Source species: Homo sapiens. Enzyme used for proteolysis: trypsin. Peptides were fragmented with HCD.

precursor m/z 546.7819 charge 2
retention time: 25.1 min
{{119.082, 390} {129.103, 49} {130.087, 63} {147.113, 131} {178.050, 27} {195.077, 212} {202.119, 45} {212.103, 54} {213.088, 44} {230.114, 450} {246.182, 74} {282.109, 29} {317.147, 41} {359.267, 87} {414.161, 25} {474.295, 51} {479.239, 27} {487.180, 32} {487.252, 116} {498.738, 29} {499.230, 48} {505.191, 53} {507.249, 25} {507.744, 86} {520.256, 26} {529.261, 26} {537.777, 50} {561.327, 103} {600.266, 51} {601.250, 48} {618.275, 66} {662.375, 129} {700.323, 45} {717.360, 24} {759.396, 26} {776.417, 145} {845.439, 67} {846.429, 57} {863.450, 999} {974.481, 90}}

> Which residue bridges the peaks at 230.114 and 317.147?
Observed 87.033, residue mass 87.032, matched to serine (S).

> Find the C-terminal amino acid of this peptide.
The residue is lysine (K).

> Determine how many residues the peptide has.
The peptide has 10 residues.

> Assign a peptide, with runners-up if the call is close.
TQSNTSDLVK 99%

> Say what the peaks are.
- y8, 863.450
- b2, 230.114
- y7, 776.417
- y1, 147.113
- y6, 662.375
- y9-H2O 2+, 487.252
- y5, 561.327
- y9-NH3, 974.481
- y3, 359.267
- y2, 246.182
- y8-H2O, 845.439
- y1-NH3, 130.087
- y8-NH3, 846.429
- b2-H2O, 212.103
- y4, 474.295
- precursor-H2O 2+, 537.777
- y1-H2O, 129.103
- a2, 202.119
- b2-NH3, 213.088
- b3, 317.147
- y7-NH3, 759.396
- b4-NH3, 414.161

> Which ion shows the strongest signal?
That peak, m/z 863.450, is y8: the last 8 residues (SNTSDLVK), charge 1+.

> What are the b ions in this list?
b2 and b3.

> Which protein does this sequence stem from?
Protein inturned (INTU, Q9ULD6), residues 279 to 288.